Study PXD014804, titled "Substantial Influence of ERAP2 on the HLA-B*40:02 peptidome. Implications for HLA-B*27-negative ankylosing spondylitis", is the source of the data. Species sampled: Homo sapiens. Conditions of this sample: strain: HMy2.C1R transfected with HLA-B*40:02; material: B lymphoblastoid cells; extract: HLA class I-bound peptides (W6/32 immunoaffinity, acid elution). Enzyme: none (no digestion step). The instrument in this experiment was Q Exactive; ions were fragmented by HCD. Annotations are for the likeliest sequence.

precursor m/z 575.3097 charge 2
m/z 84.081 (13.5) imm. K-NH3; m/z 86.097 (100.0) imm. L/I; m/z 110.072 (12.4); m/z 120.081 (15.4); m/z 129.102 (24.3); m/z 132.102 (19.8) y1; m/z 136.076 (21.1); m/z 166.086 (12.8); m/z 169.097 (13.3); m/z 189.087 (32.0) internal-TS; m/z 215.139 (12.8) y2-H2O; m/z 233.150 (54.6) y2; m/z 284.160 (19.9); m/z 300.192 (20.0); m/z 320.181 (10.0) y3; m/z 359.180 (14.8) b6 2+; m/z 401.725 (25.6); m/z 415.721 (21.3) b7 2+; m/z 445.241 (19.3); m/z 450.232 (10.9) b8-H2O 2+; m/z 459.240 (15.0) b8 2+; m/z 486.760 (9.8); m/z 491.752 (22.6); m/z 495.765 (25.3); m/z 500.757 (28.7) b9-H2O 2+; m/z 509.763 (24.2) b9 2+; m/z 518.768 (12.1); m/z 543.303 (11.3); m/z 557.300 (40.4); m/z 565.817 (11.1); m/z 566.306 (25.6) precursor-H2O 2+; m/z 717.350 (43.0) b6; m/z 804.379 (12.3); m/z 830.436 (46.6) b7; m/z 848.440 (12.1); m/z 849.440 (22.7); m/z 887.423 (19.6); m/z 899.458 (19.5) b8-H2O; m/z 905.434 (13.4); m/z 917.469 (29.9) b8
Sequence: REKTSDISTL
Estimated probability: 90%
Precursor error: +1.0 ppm
Backbone bonds with an ion: 4 of 9
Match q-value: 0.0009
Protein match: Dual E2 ubiquitin-conjugating enzyme/E3 ubiquitin-protein ligase BIRC6 (BIRC6, Q9NR09)
Location: 891-900
Observed mass: 1148.605 Da
Residues whose order the peaks leave open: R1-D6